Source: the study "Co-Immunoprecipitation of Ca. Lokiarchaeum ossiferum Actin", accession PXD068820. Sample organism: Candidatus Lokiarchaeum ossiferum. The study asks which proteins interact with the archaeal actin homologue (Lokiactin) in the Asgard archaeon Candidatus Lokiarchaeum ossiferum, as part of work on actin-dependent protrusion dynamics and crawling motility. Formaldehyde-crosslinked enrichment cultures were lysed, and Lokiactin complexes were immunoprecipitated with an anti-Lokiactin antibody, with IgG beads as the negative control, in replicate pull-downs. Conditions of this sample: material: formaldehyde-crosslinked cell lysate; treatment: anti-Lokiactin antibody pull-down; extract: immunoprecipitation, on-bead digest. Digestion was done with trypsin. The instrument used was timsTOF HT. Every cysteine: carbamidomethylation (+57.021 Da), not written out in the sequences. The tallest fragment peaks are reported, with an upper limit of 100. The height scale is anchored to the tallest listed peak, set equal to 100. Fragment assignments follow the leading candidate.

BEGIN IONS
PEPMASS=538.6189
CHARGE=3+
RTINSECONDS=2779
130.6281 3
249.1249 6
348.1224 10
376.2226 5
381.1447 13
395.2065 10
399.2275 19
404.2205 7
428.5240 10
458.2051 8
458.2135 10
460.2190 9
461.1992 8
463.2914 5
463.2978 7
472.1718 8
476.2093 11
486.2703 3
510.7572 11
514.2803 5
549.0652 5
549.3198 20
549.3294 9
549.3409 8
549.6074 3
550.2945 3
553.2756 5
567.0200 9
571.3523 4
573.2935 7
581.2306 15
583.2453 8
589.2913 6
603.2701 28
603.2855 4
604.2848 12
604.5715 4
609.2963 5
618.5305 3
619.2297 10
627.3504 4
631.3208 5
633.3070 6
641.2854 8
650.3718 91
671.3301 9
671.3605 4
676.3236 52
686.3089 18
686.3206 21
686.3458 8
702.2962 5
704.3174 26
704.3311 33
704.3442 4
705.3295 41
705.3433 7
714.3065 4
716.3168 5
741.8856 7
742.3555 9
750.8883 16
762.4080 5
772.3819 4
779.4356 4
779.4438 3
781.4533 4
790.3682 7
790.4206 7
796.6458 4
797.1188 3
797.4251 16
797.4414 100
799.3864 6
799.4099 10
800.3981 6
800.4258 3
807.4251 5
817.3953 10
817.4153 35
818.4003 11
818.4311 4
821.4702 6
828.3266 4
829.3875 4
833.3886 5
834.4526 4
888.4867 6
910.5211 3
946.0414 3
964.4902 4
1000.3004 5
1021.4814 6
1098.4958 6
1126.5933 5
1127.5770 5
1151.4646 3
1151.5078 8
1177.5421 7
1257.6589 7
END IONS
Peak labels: 348.1224 [internal MDT] | 399.2275 [y7^2] | 549.3198 [y5] | 603.2855 [b5] | 650.3718 [y6] | 686.3206 [b6-18] | 704.3311 [b6] | 741.8856 [y13-18^2] | 750.8883 [y13^2] | 779.4356 [y7-18] | 797.4414 [y7] | 799.4099 [b7-18] | 800.3981 [b7-17] | 807.4251 [precursor^2] | 817.4153 [b7] | 910.5211 [y8] | 964.4902 [b8] | 1126.5933 [y10] | 1257.6589 [y11]
Match: IDKMDTLFTSTLTK
ID confidence: confident, 99%
Modified residues: none; Molecular formula: C71H120N16O24S; Bonds covered: 8 of 13; Source protein: Chromosome partition protein Smc (NEF87_002809, A0ABY6HSN6); Taxon: Candidatus Lokiarchaeum; Precursor neutral mass: 1612.835 Da; Order not shown by the fragments: D2-K3, S10-K14